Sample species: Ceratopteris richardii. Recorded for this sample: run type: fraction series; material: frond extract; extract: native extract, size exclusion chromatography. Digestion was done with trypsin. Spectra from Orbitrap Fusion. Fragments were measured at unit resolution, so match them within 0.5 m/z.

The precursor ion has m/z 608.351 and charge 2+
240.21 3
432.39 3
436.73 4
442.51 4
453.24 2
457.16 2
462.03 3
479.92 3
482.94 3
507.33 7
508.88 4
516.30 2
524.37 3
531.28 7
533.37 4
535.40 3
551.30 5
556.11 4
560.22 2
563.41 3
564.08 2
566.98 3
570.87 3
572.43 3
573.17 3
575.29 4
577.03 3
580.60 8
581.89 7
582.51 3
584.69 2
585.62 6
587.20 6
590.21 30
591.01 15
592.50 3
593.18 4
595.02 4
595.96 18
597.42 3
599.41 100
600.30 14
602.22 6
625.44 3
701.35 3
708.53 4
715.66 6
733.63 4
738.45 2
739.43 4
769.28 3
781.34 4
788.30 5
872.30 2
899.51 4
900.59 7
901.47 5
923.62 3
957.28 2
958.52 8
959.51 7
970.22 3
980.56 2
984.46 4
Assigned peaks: 240.21 -> b2-H2O+ | 531.28 -> y5+ | 599.41 -> p-H2O++ | 958.52 -> y9+ | 980.56 -> b9-H2O+
Likeliest peptide: EKNEIASIIAK
Match confidence: good
Modified residues: none | Elemental formula: C53H94N14O18 | Calculated mass: 1214.6871 Da | Cleavages seen: 2 of 10 | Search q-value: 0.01 | Order not shown by the fragments: E1-K2, N3-A6, S7-K11